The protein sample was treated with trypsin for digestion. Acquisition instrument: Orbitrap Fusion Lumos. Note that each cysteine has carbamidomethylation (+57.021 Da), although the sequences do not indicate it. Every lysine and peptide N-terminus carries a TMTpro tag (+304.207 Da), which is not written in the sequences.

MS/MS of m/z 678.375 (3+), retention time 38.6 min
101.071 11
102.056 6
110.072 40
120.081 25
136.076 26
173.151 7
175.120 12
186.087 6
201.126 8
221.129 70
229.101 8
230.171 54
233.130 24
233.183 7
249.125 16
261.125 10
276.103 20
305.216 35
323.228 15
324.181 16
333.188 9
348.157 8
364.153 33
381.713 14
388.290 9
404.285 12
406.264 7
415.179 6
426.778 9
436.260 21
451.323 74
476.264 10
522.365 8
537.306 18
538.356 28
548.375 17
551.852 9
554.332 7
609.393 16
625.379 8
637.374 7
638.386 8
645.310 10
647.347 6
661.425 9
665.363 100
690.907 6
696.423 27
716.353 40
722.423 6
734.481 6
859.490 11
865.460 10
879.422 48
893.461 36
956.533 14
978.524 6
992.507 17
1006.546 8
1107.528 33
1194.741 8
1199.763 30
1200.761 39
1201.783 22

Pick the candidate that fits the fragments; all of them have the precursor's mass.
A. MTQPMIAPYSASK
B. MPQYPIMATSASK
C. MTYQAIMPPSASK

Answer: A

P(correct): 99%
Fragment annotation: [(101.07, "imm. Q"), (136.08, "imm. Y"), (305.22, "cleaved tag"), (348.16, "internal PYS"), (436.26, "b1"), (451.32, "y1"), (537.31, "b2"), (538.36, "y2"), (609.39, "y3"), (637.37, "a3"), (665.36, "b3"), (696.42, "y4"), (859.49, "y5"), (865.46, "a5"), (893.46, "b5"), (1006.55, "b6")]